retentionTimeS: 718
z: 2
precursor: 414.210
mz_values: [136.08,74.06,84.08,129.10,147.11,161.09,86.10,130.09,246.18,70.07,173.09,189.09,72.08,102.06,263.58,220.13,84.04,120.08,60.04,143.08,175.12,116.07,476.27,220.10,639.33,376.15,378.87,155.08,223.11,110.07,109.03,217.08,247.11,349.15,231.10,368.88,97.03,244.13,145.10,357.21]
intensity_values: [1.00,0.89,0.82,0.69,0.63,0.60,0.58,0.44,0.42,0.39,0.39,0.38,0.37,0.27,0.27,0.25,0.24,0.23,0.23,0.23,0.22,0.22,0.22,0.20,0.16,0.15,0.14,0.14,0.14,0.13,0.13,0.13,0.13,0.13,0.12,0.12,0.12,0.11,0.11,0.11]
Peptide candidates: {"TSYTEVK": "confident, 98%"}
Mods: none
Calculated mass: 826.4072 Da
Explained intensity: 62%
Bonds covered: 4 of 6
Protein: Uncharacterized protein (PF3D7_1353100, Q8IDG9)
Location: 111-117
Neutral mass: 826.405 Da
Ion assignments: {"60.04": "Imm-S", "72.08": "Imm-V", "74.06": "a1", "84.04": "Imm-E-H2O", "84.08": "Imm-K-NH3", "102.06": "Imm-E", "129.10": "y1-H2O", "130.09": "y1-NH3", "136.08": "Imm-Y", "147.11": "y1", "161.09": "a2", "189.09": "b2", "231.10": "internal-TE", "246.18": "y2", "357.21": "y3-H2O", "476.27": "y4", "639.33": "y5"}

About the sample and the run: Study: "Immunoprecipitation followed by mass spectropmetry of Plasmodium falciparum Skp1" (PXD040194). Sample from Plasmodium falciparum 3D7. Protease used: trypsin. Recorded with HCD fragmentation (instrument: Q Exactive HF).